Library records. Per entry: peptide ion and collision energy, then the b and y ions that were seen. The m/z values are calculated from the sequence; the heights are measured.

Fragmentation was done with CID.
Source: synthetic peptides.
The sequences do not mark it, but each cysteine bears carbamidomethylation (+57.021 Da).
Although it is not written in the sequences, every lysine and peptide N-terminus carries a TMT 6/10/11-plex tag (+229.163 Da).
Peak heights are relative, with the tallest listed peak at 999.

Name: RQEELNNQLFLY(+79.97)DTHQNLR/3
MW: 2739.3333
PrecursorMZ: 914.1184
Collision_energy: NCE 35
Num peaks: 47
288.203 20 y(2)
322.190 10 b(3) 2+
334.185 10 y(5) 2+
384.709 30 y(6) 2+
386.271 100 b(1)
402.246 90 y(3)
500.275 120 b(6) 2+
514.330 90 b(2)
530.305 160 y(4)
557.296 150 b(7) 2+
563.737 130 y(8) 2+
620.280 80 y(9) 2+
621.325 999 b(8) 2+
643.372 150 b(3)
667.363 150 y(5)
677.867 989 b(9) 2+
693.814 270 y(10) 2+
750.356 190 y(11) 2+
751.402 889 b(10) 2+
768.411 460 y(6)
772.415 180 b(4)
807.944 350 b(11) 2+
814.385 200 y(12) 2+
871.406 300 y(13) 2+
883.438 490 y(7)
885.499 460 b(5)
928.428 20 y(14) 2+
929.459 150 b(12) 2+
984.970 100 y(15) 2+
986.972 440 b(13) 2+
999.542 110 b(6)
1037.496 10 b(14) 2+
1049.491 70 y(16) 2+
1106.025 140 b(15) 2+
1113.585 110 b(7)
1114.013 40 y(17) 2+
1126.468 340 y(8)
1170.055 130 b(16) 2+
1227.076 110 b(17) 2+
1239.552 360 y(9)
1241.644 120 b(8)
1283.618 80 b(18) 2+
1354.728 120 b(9)
1386.620 310 y(10)
1499.704 100 y(11)
1501.796 50 b(10)
1614.880 30 b(11)

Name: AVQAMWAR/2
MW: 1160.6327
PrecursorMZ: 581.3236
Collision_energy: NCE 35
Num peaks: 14
175.119 120 y(1)
246.156 60 y(2)
301.207 330 b(1)
400.276 240 b(2)
432.235 70 y(3)
528.334 290 b(3)
563.276 110 y(4)
599.371 470 b(4)
634.313 180 y(5)
730.412 999 b(5)
762.372 350 y(6)
861.440 420 y(7)
916.491 370 b(6)
987.528 370 b(7)

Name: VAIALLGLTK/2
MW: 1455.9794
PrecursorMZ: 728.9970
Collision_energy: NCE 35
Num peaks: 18
329.239 200 b(1)
376.276 190 y(1)
400.276 380 b(2)
477.323 350 y(2)
513.360 410 b(3)
584.397 529 b(4)
590.407 200 y(3)
647.429 999 y(4)
697.481 649 b(5)
760.513 460 y(5)
810.565 609 b(6)
867.586 280 b(7)
873.597 340 y(6)
944.634 539 y(7)
980.671 140 b(8)
1057.718 190 y(8)
1081.718 80 b(9)
1128.755 340 y(9)

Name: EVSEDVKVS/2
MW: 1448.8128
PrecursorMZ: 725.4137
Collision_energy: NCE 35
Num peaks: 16
331.226 60 y(4) 2+
359.213 240 b(1)
458.281 150 b(2)
545.313 140 b(3)
546.311 50 y(8) 2+
562.376 150 y(3)
623.358 739 b(7) 2+
661.445 819 y(4)
672.892 999 b(8) 2+
674.356 230 b(4)
776.472 230 y(5)
789.383 779 b(5)
888.451 120 b(6)
905.514 140 y(6)
992.546 250 y(7)
1091.615 250 y(8)

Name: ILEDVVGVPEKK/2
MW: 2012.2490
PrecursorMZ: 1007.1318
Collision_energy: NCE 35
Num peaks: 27
343.254 40 b(1)
376.276 40 y(1)
456.338 30 b(2)
558.363 20 y(6) 2+
585.381 70 b(3)
607.897 10 y(7) 2+
657.431 50 y(8) 2+
700.408 440 b(4)
714.945 20 y(9) 2+
733.534 130 y(2)
799.476 240 b(5)
819.498 20 b(11) 2+
836.008 60 y(11) 2+
862.576 40 y(3)
898.545 380 b(6)
955.566 310 b(7)
959.629 999 y(4)
1054.635 549 b(8)
1058.697 80 y(5)
1115.719 420 y(6)
1214.787 200 y(7)
1280.730 60 b(10)
1313.856 240 y(8)
1428.883 90 y(9)
1557.925 40 y(10)
1637.988 40 b(11)
1671.009 40 y(11)

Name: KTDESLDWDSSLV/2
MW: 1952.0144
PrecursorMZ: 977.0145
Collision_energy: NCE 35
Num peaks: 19
566.834 50 b(6) 2+
587.428 40 b(1)
624.348 739 b(7) 2+
688.476 20 b(2)
706.341 40 y(6)
717.387 110 b(8) 2+
774.901 999 b(9) 2+
803.503 220 b(3)
818.417 170 b(10) 2+
861.933 240 b(11) 2+
918.475 220 b(12) 2+
932.545 70 b(4)
934.452 10 y(8)
1019.577 30 b(5)
1132.661 50 b(6)
1150.526 20 y(10)
1247.688 200 b(7)
1433.768 30 b(8)
1548.795 20 b(9)

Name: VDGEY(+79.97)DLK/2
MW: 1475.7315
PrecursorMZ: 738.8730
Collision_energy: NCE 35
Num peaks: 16
329.239 120 b(1)
376.276 190 y(1)
444.266 899 b(2)
488.733 30 y(5) 2+
489.360 509 y(2)
501.287 30 b(3)
574.757 20 y(7) 2+
604.387 50 y(3)
630.330 90 b(4)
847.416 70 y(4)
873.359 20 b(5)
976.459 20 y(5)
988.386 420 b(6)
1033.480 999 y(6)
1101.470 100 b(7)
1148.507 140 y(7)

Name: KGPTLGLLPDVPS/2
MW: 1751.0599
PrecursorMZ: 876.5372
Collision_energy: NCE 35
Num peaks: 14
506.831 30 b(6) 2+
514.251 50 y(5)
563.373 130 b(7) 2+
587.428 10 b(1)
619.915 360 b(8) 2+
627.335 10 y(6)
668.442 10 b(9) 2+
725.955 829 b(10) 2+
775.490 999 b(11) 2+
824.016 30 b(12) 2+
955.634 20 b(5)
1125.740 50 b(7)
1238.824 240 b(8)
1549.972 30 b(11)

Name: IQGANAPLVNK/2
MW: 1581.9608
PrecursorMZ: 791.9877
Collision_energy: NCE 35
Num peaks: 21
343.254 440 b(1)
376.276 330 y(1)
471.313 420 b(2)
490.319 709 y(2)
528.334 280 b(3)
589.387 410 y(3)
599.371 360 b(4)
620.864 30 y(10) 2+
702.471 80 y(4)
713.414 999 b(5)
784.451 919 b(6)
799.524 969 y(5)
870.561 380 y(6)
881.504 60 b(7)
984.604 380 y(7)
994.588 290 b(8)
1055.641 130 y(8)
1093.657 400 b(9)
1112.662 460 y(9)
1207.700 180 b(10)
1240.721 380 y(10)

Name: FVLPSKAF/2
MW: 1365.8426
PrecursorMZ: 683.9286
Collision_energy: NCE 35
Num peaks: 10
377.239 340 b(1)
476.307 539 b(2)
565.871 300 b(6) 2+
589.391 549 b(3)
594.381 50 y(3)
601.389 180 b(7) 2+
773.476 20 b(5)
778.466 999 y(5)
891.550 360 y(6)
990.619 240 y(7)

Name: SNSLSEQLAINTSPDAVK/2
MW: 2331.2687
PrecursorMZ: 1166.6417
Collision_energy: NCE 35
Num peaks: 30
376.276 280 y(1)
431.245 40 b(2)
475.344 90 y(2)
518.277 90 b(3)
546.381 799 y(3)
631.361 200 b(4)
661.408 40 y(4)
718.393 150 b(5)
758.461 579 y(5)
845.493 340 y(6)
847.436 370 b(6)
946.541 250 y(7)
975.494 609 b(7)
1060.584 889 y(8)
1088.578 999 b(8)
1159.616 20 b(9)
1173.668 100 y(9)
1244.705 450 y(10)
1272.700 659 b(10)
1357.789 180 y(11)
1386.743 190 b(11)
1485.847 90 y(12)
1487.790 140 b(12)
1574.822 220 b(13)
1614.890 40 y(13)
1701.922 90 y(14)
1786.902 270 b(15)
1815.006 20 y(15)
1857.939 30 b(16)
1957.008 120 b(17)

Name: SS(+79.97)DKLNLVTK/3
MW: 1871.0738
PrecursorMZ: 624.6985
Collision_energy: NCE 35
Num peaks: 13
376.276 30 y(1)
477.323 40 y(2)
478.746 20 b(4) 2+
535.288 30 b(5) 2+
576.392 60 y(3)
592.310 999 b(6) 2+
599.228 40 b(3)
637.434 60 y(7) 2+
648.852 40 b(7) 2+
689.476 20 y(4)
694.948 40 y(8) 2+
698.386 30 b(8) 2+
803.519 20 y(5)